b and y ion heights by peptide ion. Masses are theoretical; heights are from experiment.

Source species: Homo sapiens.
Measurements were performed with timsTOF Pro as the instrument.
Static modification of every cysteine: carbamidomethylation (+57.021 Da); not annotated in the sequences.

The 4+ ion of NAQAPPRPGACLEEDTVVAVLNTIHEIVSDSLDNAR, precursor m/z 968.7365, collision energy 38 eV
186.087|84 b2
246.156|48 y2
314.146|78 b3
360.199|30 y3
385.183|47 b4
439.204|92 y8^2+
475.226|87 y4
482.236|12 b5
588.310|51 y5
617.311|51 b12^2+
675.342|26 y6
681.833|51 b13^2+
735.390|52 b7
746.354|58 b14^2+
790.369|43 y7
842.418|10 y15^2+
854.391|80 b16^2+
877.401|79 y8
898.961|25 y16^2+
903.926|12 b17^2+
948.495|99 y17^2+
960.501|45 b10
976.469|12 y9
984.013|47 y18^2+
988.978|100 b19^2+
1033.547|53 y19^2+
1038.513|50 b20^2+
1083.082|34 y20^2+
1089.553|13 y10
1133.605|42 y21^2+
1152.076|50 b22^2+
1191.119|85 y22^2+
1218.596|26 y11
1255.640|50 y23^2+
1320.162|33 y24^2+

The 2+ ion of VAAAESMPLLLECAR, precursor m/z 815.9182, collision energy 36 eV
242.150|54 b3
313.187|45 b4
442.230|36 b5
529.262|31 b6
535.229|28 y4
648.313|19 y5
660.302|12 b7
761.397|15 y6
870.439|18 b9
971.534|100 y8
1102.575|19 y9
1189.607|19 y10
1318.649|15 y11
1389.687|15 y12
1460.724|13 y13

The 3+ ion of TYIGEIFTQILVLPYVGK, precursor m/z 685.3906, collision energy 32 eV
435.224|16 b4
466.266|56 y4
563.319|36 y5
676.403|100 y6
677.350|66 b6
775.471|98 y7
888.555|66 y8
1053.525|34 b9

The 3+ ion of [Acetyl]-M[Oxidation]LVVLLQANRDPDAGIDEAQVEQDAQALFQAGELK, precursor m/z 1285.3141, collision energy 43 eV
260.197|31 y2
389.239|79 y3
446.261|96 y4
517.298|46 y5
645.357|100 y6
792.425|43 y7
823.923|69 y15^2+
887.952|61 y16^2+
905.509|13 y8
976.546|58 y9
987.992|48 y18^2+
1045.505|84 y19^2+
1104.552|67 b20^2+
1104.605|13 y10
1154.086|54 b21^2+
1166.077|33 y22^2+
1175.642|67 y11
1218.607|67 b22^2+
1272.117|70 y24^2+
1282.637|49 b23^2+
1290.669|64 y12
1311.709|60 b11
1407.681|48 y26^2+
1439.698|69 b26^2+
1475.217|73 b27^2+
1500.221|57 y28^2+
1523.789|78 b13
1531.759|49 b28^2+
1547.770|90 y14
1594.826|31 b14
1620.792|28 y30^2+
1646.838|30 y15
1669.322|31 b30^2+

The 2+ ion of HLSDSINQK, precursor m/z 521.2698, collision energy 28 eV
251.150|70 b2
338.182|81 b3
389.214|94 y3
453.209|93 b4
540.241|93 b5
589.330|85 y5
653.325|100 b6
704.357|54 y6
767.368|48 b7
791.389|78 y7
895.427|79 b8
904.473|63 y8

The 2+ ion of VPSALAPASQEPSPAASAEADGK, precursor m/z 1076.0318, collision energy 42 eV
468.282|14 b5
539.319|31 b6
707.409|72 b8
794.441|100 b9
1051.542|15 b11
1100.522|68 y12
1229.564|57 y13
1357.623|26 y14
1612.745|57 y17